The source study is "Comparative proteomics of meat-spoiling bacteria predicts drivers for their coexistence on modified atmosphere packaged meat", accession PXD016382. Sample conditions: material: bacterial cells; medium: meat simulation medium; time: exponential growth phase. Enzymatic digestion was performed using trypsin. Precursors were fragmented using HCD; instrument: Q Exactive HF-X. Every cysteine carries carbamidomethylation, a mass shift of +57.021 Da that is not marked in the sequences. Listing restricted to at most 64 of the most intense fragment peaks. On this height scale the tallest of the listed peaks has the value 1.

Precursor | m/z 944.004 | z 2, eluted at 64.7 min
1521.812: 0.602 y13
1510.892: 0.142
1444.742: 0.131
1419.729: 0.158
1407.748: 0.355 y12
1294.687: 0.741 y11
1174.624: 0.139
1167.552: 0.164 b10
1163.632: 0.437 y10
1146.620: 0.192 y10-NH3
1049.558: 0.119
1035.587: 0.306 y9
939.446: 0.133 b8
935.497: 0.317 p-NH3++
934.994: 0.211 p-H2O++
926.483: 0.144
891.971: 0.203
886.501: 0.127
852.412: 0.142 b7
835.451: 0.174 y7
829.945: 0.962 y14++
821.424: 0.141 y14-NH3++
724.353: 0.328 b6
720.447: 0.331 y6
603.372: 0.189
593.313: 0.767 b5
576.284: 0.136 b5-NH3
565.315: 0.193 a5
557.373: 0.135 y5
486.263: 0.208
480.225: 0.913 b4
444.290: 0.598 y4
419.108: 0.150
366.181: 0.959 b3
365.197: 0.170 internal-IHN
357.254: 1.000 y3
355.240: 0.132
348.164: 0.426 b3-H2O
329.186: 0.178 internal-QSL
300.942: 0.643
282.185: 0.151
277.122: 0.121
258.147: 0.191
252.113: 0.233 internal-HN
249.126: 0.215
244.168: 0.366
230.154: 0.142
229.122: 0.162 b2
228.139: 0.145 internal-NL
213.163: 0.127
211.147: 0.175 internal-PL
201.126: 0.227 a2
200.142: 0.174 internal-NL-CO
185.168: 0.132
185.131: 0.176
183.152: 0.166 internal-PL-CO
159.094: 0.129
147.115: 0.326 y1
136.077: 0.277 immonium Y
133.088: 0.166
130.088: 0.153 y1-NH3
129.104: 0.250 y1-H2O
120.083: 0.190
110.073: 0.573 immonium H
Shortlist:
#1 DIHNLMQSLDYLSPLK 99%
Modifications: none
Molecular formula: C84H135N21O26S
Calculated mass: 1885.9608 Da
Intensity explained: 75%
Cleavages seen: 13 of 15
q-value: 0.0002
Protein: Exodeoxyribonuclease 7 large subunit (xseA, A0AAW9K1D2)
Order not fixed by the main ion series: D1-I2, P14-L15